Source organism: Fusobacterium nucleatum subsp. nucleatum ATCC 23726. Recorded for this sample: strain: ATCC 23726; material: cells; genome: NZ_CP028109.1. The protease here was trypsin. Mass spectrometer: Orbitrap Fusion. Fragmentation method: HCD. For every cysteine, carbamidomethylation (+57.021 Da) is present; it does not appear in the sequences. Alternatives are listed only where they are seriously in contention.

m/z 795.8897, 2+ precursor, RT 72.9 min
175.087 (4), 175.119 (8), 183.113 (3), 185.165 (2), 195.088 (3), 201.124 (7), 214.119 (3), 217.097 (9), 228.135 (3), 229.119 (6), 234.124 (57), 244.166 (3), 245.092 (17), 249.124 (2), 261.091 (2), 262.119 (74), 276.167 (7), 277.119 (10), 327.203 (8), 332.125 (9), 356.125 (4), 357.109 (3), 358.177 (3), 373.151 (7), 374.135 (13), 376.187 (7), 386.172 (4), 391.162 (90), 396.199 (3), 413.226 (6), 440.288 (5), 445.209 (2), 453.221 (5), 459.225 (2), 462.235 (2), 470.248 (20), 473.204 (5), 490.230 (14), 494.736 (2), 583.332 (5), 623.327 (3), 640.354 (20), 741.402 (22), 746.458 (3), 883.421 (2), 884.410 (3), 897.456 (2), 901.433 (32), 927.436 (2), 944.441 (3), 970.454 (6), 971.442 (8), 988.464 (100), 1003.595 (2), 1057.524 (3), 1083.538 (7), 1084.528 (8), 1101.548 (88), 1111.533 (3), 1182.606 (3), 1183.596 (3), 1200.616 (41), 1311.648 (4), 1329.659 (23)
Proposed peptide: NFEVLSCTGIGHTR (99%)
Calculated monoisotopic mass: 1589.7620 Da
Explained intensity: 90%
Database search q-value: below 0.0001
Organism: Fusobacterium nucleatum
Precursor neutral mass: 1589.765 Da
Order not shown by the fragments: N1-F2
Peak identities:
mz,ion
175.119,y1
276.167,y2
413.226,y3
470.248,y4
583.332,y5
640.354,y6
741.402,y7
901.433,y8
988.464,y9
494.736,y9 2+
1101.548,y10
1200.616,y11
1329.659,y12
262.119,b2
391.162,b3
490.230,b4
396.199,y3-NH3
453.221,y4-NH3
623.327,y6-NH3
883.421,y8-H2O
884.410,y8-NH3
970.454,y9-H2O
971.442,y9-NH3
1083.538,y10-H2O
1084.528,y10-NH3
1182.606,y11-H2O
1183.596,y11-NH3
1311.648,y12-H2O
245.092,b2-NH3
373.151,b3-H2O
374.135,b3-NH3
473.204,b4-NH3
234.124,a2
462.235,a4
183.113,internal LS-H2O
195.088,internal GH
201.124,internal LS
228.135,internal GIG
229.119,internal EV
249.124,internal FE-CO
277.119,internal FE
358.177,internal FEV-H2O
376.187,internal FEV